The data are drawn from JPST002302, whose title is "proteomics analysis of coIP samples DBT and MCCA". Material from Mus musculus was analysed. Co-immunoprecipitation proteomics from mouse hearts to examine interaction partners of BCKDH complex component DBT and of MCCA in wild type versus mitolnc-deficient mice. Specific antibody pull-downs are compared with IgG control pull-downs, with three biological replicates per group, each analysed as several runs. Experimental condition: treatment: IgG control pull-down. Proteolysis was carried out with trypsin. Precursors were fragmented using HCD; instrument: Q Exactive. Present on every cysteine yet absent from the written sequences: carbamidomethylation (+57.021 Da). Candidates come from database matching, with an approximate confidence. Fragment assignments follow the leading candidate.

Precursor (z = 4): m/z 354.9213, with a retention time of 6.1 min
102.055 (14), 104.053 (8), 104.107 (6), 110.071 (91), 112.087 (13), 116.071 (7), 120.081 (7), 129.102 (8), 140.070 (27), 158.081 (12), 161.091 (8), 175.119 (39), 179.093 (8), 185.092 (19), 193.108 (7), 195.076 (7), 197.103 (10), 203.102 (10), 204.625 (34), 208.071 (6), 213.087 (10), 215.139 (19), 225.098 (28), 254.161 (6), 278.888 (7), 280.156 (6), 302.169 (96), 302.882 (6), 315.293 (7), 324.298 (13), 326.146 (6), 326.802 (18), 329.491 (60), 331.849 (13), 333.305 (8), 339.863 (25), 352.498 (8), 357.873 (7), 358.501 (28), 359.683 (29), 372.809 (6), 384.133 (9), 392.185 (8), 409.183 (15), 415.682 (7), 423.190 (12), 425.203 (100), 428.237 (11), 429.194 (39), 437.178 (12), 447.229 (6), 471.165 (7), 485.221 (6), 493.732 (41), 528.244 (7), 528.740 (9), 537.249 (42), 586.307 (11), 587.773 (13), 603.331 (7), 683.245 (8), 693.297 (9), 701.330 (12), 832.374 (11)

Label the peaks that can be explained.
y1	175.12
y5	603.33
y5^2	302.17
y6^2	359.68
y7^2	425.20
y8^2	493.73
y8^3	329.49
y9^2	537.25
y9^3	358.50
y10^2	587.77
y10^3	392.19
y3-NH3	428.24
y5-NH3	586.31
y6-NH3	701.33
y7-NH3	832.37
y8-NH3^2	485.22
y9-H2O^2	528.24
y9-NH3^2	528.74
a2	215.14
internal-SH-CO	197.10
internal-SH	225.10
internal-TSH	326.15
internal-HMD	384.13
internal-SHMD	471.17
Imm-E	102.06
Imm-M	104.05
Imm-H	110.07
Imm-R-NH3	112.09

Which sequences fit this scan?
IETSHMDGTNRR (confidence 0.99)

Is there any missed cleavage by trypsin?
n = 1; after R11.